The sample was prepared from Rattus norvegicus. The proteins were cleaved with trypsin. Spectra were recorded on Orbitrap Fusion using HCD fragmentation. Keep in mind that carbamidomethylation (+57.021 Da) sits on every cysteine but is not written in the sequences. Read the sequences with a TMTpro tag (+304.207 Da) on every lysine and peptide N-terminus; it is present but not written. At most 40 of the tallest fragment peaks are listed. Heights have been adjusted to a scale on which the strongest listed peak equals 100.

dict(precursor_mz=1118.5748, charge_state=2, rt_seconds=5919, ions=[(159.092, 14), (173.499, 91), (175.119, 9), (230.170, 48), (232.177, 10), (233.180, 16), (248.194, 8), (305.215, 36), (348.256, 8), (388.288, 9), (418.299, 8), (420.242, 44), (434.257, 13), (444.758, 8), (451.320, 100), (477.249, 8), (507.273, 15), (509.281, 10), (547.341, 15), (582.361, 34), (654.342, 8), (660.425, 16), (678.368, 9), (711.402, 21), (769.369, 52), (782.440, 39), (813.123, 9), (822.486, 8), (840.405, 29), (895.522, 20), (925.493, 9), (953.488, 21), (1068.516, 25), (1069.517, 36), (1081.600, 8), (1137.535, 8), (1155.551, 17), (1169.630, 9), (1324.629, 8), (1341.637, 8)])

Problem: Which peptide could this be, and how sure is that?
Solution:
1. DSFDALDSWLAEMK (confidence 99%)

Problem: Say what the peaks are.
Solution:
159.09  imm(W)
305.22  intact tag
420.24  b1
451.32  y1
507.27  b2
582.36  y2
654.34  b3
711.40  y3
769.37  b4
782.44  y4
840.41  b5
895.52  y5
925.49  a6
953.49  b6
1068.52  b7
1081.60  y6
1137.54  b8-H2O
1155.55  b8
1341.64  b9